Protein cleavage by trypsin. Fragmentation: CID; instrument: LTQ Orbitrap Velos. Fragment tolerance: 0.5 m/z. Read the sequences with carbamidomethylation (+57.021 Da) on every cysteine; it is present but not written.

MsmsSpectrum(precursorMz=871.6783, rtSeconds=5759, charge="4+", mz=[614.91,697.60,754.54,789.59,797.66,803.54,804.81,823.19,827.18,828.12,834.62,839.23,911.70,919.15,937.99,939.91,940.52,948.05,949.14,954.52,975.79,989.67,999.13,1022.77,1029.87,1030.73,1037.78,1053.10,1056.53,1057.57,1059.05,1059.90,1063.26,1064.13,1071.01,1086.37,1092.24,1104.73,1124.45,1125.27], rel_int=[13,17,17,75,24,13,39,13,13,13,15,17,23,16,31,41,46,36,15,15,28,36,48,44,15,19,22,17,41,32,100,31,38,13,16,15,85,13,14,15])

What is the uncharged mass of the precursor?
3482.684 Da, i.e. (m/z − 1.00728) × 4.

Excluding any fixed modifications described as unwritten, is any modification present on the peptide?
The answer is yes: oxidation on M13.

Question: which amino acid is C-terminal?
Arginine, R.

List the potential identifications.
LPVSYIFSHDSLM[Oxidation]VGEDGPTHEPVEQLAMLR
Chance of being right: 0.98

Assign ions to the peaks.
789.59 → y(14)++
803.54 → b(14)++
911.70 → y(16)++
937.99 → y(25)+++
939.91 → y(17)++
975.79 → y(26)+++
989.67 → y(18)++
999.13 → b(27)+++
1022.77 → b(28)+++
1056.53 → y(9)
1057.57 → y(9) isotope
1059.05 → y(28)+++
1063.26 → y(19)++
1092.24 → y(29)+++
1124.45 → y(30)+++

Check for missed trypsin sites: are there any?
None present.

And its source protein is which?
transketolase (tktA, Q600M4, Mesomycoplasma hyopneumoniae), residues 428 to 458.

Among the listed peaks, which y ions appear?
y9, y14, y16, y17, y18, y19, y25, y26, y28, y29 and y30.